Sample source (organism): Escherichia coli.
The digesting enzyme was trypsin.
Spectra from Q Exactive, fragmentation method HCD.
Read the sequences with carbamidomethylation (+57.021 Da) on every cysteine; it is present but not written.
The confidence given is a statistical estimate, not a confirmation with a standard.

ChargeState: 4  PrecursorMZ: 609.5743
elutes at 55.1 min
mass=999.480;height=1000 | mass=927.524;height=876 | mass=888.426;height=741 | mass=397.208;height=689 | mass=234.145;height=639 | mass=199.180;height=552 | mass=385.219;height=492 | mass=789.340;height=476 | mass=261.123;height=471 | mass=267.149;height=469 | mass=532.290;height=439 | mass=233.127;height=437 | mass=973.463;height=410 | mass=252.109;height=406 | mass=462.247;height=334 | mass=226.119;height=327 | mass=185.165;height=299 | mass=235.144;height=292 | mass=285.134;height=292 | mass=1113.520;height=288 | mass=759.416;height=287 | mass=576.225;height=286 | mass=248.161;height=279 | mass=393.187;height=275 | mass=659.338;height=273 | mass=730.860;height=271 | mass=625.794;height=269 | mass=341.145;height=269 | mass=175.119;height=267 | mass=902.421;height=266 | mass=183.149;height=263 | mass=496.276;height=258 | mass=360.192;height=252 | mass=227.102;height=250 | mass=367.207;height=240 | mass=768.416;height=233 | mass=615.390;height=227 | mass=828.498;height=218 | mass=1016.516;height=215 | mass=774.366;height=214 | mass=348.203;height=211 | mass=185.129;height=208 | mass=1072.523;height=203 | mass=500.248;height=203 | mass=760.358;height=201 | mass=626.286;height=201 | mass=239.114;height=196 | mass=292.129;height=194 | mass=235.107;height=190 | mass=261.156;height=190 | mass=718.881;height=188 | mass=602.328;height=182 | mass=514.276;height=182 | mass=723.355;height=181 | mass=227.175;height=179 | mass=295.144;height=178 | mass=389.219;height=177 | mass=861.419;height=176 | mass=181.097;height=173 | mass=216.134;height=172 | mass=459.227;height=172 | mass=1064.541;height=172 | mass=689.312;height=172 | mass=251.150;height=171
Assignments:
- y2 +SK, 234.15
- y3 +Y, 397.21
- y4 +V, 496.28
- y5 +Y, 659.34
- y6 +D, 774.37
- y7 +Q, 902.42
- y8 +P, 999.48
- y8²⁺, 500.25
- y9 +N, 1113.52
- y10²⁺ +H, 625.79
- y12²⁺ +PL, 730.86
- y15²⁺ +GGF, 861.42
- b2 +LL, 227.18
- b5 +KPY, 615.39
- b8 +VGG, 828.50
- y2-H2O, 216.13
- a2, 199.18
- int(PQD), 341.15
- int(PLH), 348.20
- int(PYV), 360.19
- int(KPY), 389.22
- int(PLHN), 462.25
Rank 1: LLKPYVGGFPLHNPQDYVYSK
Assignment confidence: 0.99
PTMs: none; Formula: C117H171N27O30; Calculated monoisotopic mass: 2434.2685 Da; Precursor error: -0.2 ppm; Intensity explained: 37%; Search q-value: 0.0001; Observed mass: 2434.268 Da; Order taken from the database: K3-Y5, P10-L11, S20-K21